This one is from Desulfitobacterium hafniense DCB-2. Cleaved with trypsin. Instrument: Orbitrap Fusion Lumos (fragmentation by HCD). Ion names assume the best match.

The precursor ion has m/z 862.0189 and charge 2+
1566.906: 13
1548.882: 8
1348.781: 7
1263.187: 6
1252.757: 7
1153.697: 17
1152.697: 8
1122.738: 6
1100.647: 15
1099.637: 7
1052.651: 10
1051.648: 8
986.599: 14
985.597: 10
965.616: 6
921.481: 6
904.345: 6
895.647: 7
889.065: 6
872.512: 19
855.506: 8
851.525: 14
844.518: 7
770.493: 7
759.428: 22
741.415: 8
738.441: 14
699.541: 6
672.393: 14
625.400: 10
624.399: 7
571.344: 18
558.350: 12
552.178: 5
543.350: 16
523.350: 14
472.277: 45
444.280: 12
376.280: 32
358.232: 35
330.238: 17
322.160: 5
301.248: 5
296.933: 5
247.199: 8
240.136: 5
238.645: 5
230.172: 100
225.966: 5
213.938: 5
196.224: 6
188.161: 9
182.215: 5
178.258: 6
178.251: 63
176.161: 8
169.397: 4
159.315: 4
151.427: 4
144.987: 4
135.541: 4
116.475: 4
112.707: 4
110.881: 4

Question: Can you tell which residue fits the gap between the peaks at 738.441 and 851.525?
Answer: Taking the difference yields 113.084, in agreement with leucine or isoleucine (L/I), residue mass 113.084.

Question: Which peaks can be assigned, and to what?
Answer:
intact tag 230.172
b2 472.277
b1 358.232
y1 376.280
b5 759.428
b6 872.512
b3 571.344
a1 330.238
a3 543.350
b4 672.393
y5 851.525
y4 738.441
y2 523.350
a2 444.280
b7 985.597
y7 13C 1052.651
y8 1152.697
y7 1051.648
b5-H2O 741.415
y3 624.399
a6 844.518
y10-NH3 1348.781
b8 1099.637

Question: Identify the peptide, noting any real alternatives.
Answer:
1. (tmt)-QNVTSLLNTFK(tmt) - secure, 99%